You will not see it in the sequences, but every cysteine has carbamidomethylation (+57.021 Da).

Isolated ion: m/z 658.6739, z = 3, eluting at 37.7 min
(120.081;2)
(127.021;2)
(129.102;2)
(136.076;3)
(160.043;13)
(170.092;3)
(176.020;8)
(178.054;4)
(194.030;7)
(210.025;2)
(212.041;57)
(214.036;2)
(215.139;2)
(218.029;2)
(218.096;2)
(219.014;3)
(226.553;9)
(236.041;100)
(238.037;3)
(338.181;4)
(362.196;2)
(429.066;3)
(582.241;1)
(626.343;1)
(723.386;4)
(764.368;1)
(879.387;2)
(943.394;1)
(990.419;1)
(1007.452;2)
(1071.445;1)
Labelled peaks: [(626.343, "y5"), (723.386, "y6 +P"), (362.196, "y6^2"), (215.139, "a2"), (120.081, "imm. F"), (136.076, "imm. Y")]
Match: EIEDVKVQFYPGKEHR (confidence 60%)
Observed mass: 1973.000 Da

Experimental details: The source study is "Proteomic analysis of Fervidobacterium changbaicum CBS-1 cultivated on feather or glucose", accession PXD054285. Organism: Fervidobacterium changbaicum. The sample: strain: CBS-1; genome: CP026721. Digestion: trypsin. Which instrument? Orbitrap Exploris 480.